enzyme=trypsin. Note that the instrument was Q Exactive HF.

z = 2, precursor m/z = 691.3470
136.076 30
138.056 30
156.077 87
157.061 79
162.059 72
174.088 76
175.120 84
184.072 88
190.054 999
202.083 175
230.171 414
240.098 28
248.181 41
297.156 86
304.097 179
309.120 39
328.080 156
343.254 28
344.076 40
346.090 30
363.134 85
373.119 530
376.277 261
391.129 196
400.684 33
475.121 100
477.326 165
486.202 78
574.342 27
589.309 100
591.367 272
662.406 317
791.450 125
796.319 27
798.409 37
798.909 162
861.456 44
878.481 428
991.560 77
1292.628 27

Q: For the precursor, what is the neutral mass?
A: Take the m/z, subtract 1.00728, multiply what remains by 2, and you get 1380.679 Da.

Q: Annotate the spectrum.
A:
376.277  y1+ +K[TMT6plex]
477.326  y2+ +T
591.367  y3+ +N
662.406  y4+ +A
791.450  y5+ +E
878.481  y6+ +S
991.560  y7+ +L
190.054  b1+ +[Acetyl]-M[Oxidation]
304.097  b2+ +N
391.129  b3+ +S
574.342  y3-NH3+
861.456  y6-NH3+
240.098  b2-CH4SO+
373.119  b3-H2O+
486.202  b4-H2O+
162.059  a1+
363.134  a3+
174.088  internal NS-CO
184.072  internal NS-H2O
202.083  internal NS
230.171  whole tag

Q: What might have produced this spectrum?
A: {"[Acetyl]-M[Oxidation]NSLSEANTK[TMT6plex]": "confident"}